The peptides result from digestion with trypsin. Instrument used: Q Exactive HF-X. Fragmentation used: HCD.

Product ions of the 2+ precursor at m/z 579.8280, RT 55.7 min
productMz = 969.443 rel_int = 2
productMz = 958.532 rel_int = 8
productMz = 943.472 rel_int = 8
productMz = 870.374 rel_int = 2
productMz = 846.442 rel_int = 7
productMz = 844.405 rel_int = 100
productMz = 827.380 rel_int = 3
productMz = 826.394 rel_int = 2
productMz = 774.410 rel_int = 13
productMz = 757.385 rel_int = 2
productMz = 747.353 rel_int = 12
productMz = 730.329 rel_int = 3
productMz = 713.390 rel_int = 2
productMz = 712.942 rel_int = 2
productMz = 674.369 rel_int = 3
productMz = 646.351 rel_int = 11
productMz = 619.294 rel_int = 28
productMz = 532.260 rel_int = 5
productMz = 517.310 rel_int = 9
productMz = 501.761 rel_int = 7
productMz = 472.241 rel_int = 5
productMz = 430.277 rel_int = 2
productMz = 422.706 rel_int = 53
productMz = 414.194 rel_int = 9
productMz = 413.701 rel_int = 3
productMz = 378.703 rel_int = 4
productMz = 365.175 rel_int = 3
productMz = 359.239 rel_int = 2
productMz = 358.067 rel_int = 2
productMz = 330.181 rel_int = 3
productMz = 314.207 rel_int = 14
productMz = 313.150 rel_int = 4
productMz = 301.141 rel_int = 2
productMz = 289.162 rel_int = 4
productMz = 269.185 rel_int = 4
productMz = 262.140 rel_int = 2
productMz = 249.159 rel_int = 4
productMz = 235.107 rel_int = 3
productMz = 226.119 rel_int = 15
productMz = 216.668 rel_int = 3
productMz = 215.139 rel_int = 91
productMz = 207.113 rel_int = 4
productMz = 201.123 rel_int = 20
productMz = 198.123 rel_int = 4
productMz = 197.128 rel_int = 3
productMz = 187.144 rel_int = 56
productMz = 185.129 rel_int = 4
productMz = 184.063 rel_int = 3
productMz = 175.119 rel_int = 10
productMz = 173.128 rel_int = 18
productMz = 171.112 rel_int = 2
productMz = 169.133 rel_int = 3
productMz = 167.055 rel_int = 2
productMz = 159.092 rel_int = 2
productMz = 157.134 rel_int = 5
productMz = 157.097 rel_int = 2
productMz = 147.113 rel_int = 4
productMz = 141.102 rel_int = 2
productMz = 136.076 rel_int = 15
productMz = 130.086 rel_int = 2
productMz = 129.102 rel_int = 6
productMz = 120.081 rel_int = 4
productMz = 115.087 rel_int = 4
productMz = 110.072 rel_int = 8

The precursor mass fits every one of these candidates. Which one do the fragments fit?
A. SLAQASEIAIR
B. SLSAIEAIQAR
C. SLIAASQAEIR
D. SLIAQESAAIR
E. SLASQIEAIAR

D fits best. A count of matched b and y ions gives 4 for A, 3 for B, 5 for C, 9 for D and 5 for E.

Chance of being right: 0.99
Matched peaks:
201.123 b2+
173.128 a2+
314.207 b3+
774.410 y7+
646.351 y6+
175.119 y1+
517.310 y5+
958.532 y9+
378.703 y7-H2O++
757.385 y7-NH3+
430.277 y4+
359.239 y3+